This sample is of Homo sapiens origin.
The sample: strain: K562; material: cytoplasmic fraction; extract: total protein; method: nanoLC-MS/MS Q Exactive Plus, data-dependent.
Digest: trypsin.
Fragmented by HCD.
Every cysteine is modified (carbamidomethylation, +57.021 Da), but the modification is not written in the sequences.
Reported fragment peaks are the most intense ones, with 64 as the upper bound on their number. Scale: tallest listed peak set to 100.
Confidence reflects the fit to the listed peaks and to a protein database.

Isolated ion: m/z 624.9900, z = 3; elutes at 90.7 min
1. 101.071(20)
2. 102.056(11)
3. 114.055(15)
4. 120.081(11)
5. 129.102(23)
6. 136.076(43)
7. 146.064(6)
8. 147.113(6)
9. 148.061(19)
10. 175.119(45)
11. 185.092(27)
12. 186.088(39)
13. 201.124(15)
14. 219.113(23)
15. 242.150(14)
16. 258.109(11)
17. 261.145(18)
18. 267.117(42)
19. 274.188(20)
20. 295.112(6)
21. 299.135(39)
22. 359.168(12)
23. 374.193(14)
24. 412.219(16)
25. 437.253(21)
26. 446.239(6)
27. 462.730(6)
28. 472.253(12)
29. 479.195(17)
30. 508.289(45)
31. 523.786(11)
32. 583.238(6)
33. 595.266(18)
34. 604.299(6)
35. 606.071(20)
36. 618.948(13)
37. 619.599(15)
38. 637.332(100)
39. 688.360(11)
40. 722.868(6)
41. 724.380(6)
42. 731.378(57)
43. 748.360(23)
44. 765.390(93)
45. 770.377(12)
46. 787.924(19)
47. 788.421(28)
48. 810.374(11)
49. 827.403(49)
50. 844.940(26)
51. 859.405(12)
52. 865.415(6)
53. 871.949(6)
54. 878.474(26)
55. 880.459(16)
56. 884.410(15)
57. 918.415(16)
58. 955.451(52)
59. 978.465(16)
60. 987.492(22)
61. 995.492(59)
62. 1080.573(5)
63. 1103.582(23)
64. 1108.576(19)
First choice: [+43.0058]-AANLSRNGPALQEAYVR
Estimated probability: 90%
Mass error: -6.4 ppm | Share of listed intensity explained: 42% | Source protein: Drebrin-like protein (DBNL, Q9UJU6) | Species: Homo sapiens | Precursor neutral mass: 1871.948 Da | Order taken from the database: A1-A2, N3-N7, P9-A10
Annotation: 175.12: y1, 274.19: y2, 437.25: y3, 508.29: y4, 637.33: y5, 765.39: y6, 878.47: y7, 523.79: y9++, 1103.58: y10, 186.09: b2, 1108.58: b11, 748.36: y6-NH3, 374.19: y6-H2O++, 201.12: internal-LS, 242.15: internal-LQ, 258.11: internal-QE, 101.07: imm(Q), 102.06: imm(E), 136.08: imm(Y)